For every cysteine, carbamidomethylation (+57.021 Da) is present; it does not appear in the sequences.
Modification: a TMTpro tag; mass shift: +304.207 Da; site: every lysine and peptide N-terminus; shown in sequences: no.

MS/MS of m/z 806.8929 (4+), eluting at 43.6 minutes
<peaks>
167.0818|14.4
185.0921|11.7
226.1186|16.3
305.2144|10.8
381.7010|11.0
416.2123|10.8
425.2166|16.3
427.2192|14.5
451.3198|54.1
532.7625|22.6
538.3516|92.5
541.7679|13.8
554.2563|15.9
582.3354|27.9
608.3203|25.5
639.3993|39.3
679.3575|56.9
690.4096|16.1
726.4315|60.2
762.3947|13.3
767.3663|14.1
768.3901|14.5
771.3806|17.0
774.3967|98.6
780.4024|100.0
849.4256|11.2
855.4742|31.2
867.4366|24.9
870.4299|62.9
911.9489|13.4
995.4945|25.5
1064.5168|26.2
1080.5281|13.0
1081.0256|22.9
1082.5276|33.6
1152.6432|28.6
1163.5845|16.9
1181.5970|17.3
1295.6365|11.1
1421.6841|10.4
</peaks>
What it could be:
#1 DTSATSQSVNGS[Phospho]PQAEQPSLESTSK | almost certain
Formula: C117[13C]14H217N32[15N]4O55P | Calculated mass: 3223.5379 Da | Error: +1.4 ppm | Matched intensity: 67% | Cleavages seen: 14 of 24 | From protein: Zinc finger C3HC-type protein 1 (ZC3HC1, Q86WB0) | Organism: Homo sapiens | Neutral mass: 3223.542 Da
Ions assigned: 780.4024 is b5 | 538.3516 is y2 | 726.4315 is y4 | 679.3575 is b4 | 451.3198 is y1 | 639.3993 is y3 | 1082.5276 is b8 | 855.4742 is y5 | 1152.6432 is y8 | 1064.5168 is b8-H2O | 608.3203 is b3 | 995.4945 is b7 | 867.4366 is b6 | 1181.5970 is b9 | 1163.5845 is b9-H2O | 226.1186 is int PQ | 554.2563 is int PQAEQ | 427.2192 is int PSLE | 167.0818 is int PS-H2O | 762.3947 is b5-H2O | 185.0921 is int PS | 849.4256 is b6-H2O | 1295.6365 is b10 | 305.2144 is cleaved tag | 1421.6841 is b12-H3PO4

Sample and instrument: The sample was taken from Homo sapiens. Proteolysis: trypsin. Mass spectrometer Orbitrap Exploris 480, fragmentation HCD.